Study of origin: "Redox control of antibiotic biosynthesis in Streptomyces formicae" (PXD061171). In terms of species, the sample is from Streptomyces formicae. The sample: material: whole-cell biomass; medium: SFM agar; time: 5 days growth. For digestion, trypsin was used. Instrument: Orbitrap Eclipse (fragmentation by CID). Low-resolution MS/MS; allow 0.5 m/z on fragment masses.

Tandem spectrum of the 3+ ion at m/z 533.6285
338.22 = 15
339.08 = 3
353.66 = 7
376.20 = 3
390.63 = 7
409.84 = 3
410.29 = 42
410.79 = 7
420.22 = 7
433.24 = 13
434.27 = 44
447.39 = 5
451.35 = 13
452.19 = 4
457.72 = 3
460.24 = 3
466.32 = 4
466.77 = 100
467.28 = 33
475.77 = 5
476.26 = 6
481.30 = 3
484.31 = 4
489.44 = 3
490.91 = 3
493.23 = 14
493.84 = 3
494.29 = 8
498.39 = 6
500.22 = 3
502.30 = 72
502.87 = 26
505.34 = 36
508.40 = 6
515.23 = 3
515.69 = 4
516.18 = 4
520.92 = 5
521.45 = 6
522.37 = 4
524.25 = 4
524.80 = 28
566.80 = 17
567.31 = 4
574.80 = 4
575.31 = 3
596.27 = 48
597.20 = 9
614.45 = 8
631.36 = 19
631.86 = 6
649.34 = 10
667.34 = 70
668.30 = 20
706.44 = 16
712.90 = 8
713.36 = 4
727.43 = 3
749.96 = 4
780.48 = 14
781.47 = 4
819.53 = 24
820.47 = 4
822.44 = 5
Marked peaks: 338.22 (y2); 376.20 (b1); 410.29 (b6²⁺); 466.77 (b7²⁺); 467.28 (y3); 475.77 (y8²⁺); 502.30 (b8²⁺); 566.80 (b9²⁺); 596.27 (y4); 597.20 (y4 iso1); 631.36 (b4-H2O or b10²⁺); 649.34 (b4 or y5-H2O); 667.34 (y5); 668.30 (y5 iso1); 706.44 (b5); 780.48 (y6); 781.47 (y6 iso1); 819.53 (b6); 820.47 (b6 iso1)
Candidate peptides:
1. (tmtpro)-ASSVGLLAEEYR (secure, 99%)
Formula: C64[13C]7H116N16[15N]2O23; Theoretical neutral mass: 1597.8636 Da; Error: +0.0 ppm; Cleavages seen: 8 of 11; Observed mass: 1597.864 Da; Stretches of unproven order: S2-V4, Y11-R12